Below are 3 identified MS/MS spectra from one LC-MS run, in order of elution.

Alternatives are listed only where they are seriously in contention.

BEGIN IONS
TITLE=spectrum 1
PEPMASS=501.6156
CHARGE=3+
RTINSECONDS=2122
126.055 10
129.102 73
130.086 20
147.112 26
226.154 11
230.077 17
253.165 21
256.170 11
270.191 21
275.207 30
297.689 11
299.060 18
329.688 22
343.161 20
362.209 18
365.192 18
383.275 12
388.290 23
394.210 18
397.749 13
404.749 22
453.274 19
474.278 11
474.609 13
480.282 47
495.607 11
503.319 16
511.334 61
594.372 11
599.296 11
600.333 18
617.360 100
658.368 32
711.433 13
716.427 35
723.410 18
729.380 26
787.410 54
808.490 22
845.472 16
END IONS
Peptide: LRLQM(ox)EVNDIKK (prob. 0.99)
Intensity explained: 76%
From protein: SH3 domain-containing kinase-binding protein 1 (SH3KBP1, Q96B97)
Observed mass: 1501.825 Da
Annotated peaks: 617.360 y5+, 129.102 y1-H2O+, 511.334 b4+, 787.410 b6+, 480.282 parent-CH4SO+++, 716.427 y6+, 658.368 b5+, 275.207 y2+, 147.112 y1+, 388.290 y3+, 329.688 b5++, 253.165 b2-NH3+, 270.191 b2+, 130.086 y1-NH3+, 343.161 EVN internal, 394.210 b6++, 723.410 b6-CH4SO+, 600.333 y5-NH3+, 230.077 ND internal, 845.472 y7+, 503.319 y4+, 383.275 b3+, 495.607 parent-H2O+++, 256.170 b4++, 594.372 b5-CH4SO+

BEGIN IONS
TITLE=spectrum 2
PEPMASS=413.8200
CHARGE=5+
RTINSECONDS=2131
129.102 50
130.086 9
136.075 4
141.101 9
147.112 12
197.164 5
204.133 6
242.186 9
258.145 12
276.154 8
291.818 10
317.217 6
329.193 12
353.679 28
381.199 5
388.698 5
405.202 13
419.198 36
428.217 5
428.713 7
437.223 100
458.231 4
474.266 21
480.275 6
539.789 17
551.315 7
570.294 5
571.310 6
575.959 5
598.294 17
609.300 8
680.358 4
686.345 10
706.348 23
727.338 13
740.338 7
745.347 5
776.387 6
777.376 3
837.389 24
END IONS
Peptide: KIPPERPEMLPNRTEEK as its M+1 isotope (prob. 0.85); or KIPPERPEMLPN(deam)RTEEK (prob. 0.05)
Deamidation and a 13C precursor both add about 1 Da.
Intensity explained: 66%
From protein: SH3 domain-containing kinase-binding protein 1 (SH3KBP1, Q96B97)
Observed mass: 2064.064 Da (M+1 peak)
Annotated peaks under the best match: 437.223 y7++, 129.102 y1-H2O+, 706.348 PPERPE internal, 474.266 b8++, 598.294 PNRTE internal, 539.789 b9++, 727.338 PNRTEE internal, 405.202 y3+, 147.112 y1+, 258.145 y2-H2O+, 291.818 y7+++, 242.186 b2+, 130.086 y1-NH3+, 276.154 y2+, 609.300 PERPE internal, 428.713 y7-NH3++, 740.338 PERPEM internal, 776.387 y6+, 388.698 y6++, 575.959 y14+++, 428.217 y7-H2O++

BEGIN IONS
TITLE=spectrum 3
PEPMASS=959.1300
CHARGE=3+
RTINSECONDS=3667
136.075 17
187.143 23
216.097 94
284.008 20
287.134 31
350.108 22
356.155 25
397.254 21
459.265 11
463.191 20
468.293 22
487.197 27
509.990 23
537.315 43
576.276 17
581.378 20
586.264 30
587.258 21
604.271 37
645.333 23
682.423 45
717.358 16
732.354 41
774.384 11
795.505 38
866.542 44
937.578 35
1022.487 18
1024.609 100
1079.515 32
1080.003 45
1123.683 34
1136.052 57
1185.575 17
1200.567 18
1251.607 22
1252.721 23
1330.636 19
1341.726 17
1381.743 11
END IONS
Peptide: SQASMVINSDTDDEEEVSAALTLAHLK as its M+1 isotope (prob. 0.90)
Intensity explained: 66%
From protein: Mediator of DNA damage checkpoint protein 1 (MDC1, Q14676)
Observed mass: 2874.368 Da (M+1 peak)
Annotated peaks: 1024.609 y10+, 216.097 b2+, 1136.052 y21++, 682.423 y6+, 866.542 y8+, 795.505 y7+, 604.271 b6+, 937.578 y9+, 1123.683 y11+, 1079.515 y20++, 287.134 b3+, 586.264 b6-H2O+, 487.197 b5-H2O+, 356.155 b4-H2O+, 1252.721 y12+, 468.293 y4+, 397.254 y3+, 581.378 y5+, 1022.487 y19++, 576.276 a6+, 1185.575 y22++, 717.358 b7+

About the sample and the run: The sample derives from Homo sapiens. The enzyme used for digestion was trypsin. Fragmentation by HCD.